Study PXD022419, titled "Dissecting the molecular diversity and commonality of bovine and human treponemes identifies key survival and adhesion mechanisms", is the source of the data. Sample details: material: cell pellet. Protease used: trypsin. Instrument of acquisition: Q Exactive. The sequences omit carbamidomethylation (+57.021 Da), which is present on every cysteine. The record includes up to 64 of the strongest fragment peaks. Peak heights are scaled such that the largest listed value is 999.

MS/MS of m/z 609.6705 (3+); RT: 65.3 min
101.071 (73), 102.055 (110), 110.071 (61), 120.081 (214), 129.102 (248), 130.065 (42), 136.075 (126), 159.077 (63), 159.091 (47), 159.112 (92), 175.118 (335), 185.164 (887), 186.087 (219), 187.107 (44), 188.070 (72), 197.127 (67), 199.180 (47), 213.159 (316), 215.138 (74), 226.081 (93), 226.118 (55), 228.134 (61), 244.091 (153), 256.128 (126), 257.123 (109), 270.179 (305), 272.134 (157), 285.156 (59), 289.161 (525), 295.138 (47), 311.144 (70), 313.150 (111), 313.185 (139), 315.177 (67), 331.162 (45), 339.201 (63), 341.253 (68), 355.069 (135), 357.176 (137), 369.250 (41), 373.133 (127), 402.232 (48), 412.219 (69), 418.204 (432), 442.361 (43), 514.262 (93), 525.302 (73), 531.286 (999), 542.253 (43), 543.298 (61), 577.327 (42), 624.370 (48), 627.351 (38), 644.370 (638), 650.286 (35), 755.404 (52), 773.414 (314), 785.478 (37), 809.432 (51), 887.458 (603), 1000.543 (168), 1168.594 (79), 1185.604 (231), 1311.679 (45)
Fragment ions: 101.071: Q immonium, 102.055: E immonium, 159.112: int(VS-CO), 175.118: y1, 185.164: a2, 186.087: int(GQ), 187.107: int(VS), 213.159: b2, 226.081: int(NE-H2O), 228.134: int(LN), 244.091: int(NE), 270.179: b3, 272.134: y2-NH3, 285.156: int(VGQ), 289.161: y2, 331.162: int(GVSS), 341.253: a4, 357.176: int(LNE), 369.250: b4, 418.204: y3, 514.262: y4-NH3, 525.302: b6-H2O, 531.286: y4, 624.370: b7-H2O, 627.351: y5-NH3, 644.370: y5, 755.404: y6-H2O, 773.414: y6, 887.458: y7, 1000.543: y8, 1168.594: y10-NH3, 1185.604: y10
Best match: VIGVSSVGQLNEIIENR
Reliability: confident
Elemental formula: C78H135N23O27 | Calculated mass: 1825.9898 Da | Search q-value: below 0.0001 | Source protein: AAA+ ATPase domain-containing protein (HMPREF9195_02261, A0AA87NSS3) | Location: 238-254 | Neutral mass: 1825.990 Da